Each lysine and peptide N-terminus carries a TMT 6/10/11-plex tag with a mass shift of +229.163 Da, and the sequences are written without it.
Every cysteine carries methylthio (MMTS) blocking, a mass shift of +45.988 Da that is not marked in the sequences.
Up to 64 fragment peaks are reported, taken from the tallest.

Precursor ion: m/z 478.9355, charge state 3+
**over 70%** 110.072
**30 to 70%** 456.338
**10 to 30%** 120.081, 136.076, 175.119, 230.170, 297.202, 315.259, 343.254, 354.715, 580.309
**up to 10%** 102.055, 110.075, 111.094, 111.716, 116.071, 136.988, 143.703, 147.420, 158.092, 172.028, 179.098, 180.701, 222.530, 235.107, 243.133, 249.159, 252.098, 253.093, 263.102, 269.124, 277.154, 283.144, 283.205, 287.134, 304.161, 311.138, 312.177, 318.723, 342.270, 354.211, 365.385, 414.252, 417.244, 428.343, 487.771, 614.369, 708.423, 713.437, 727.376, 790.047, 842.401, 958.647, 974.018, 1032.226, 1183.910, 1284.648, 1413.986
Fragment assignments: 110.072 [immonium H]; 456.338 [b2]; 343.254 [b1]; 354.715 [b4(2+)]; 175.119 [y1]; 230.170 [tag ion]; 136.076 [immonium Y]; 120.081 [immonium F]; 297.202 [b3(2+)]; 580.309 [y4]; 315.259 [a1]; 727.376 [y5]; 417.244 [y3]; 842.401 [y6]; 235.107 [int DF-28]; 428.343 [a2]; 263.102 [int DF]; 283.144 [int FY-28]; 253.093 [int HD]; 249.159 [int YI-28]; 287.134 [y2-17]; 158.092 [y1-17]; 102.055 [immonium E]; 311.138 [int FY]; 277.154 [int YI]; 708.423 [b4]; 243.133 [int IE]; 304.161 [y2]
Hits:
- ILHDFYIER (99%)
Modified residues: only the fixed ones | Elemental formula: C65[13C]4H104N15[15N]O17 | Error: -1.6 ppm | Share of listed intensity explained: 83% | Protein's organism: Oryctolagus cuniculus

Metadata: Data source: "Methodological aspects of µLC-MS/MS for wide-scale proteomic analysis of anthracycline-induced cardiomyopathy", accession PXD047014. The origin of the sample is Oryctolagus cuniculus. Sample details: strain: New Zealand White; material: left ventricular myocardium; tmt channels: daunorubicin-treated and saline control, 3 animals each. Digestion enzyme: trypsin. Acquired on Q Exactive with HCD.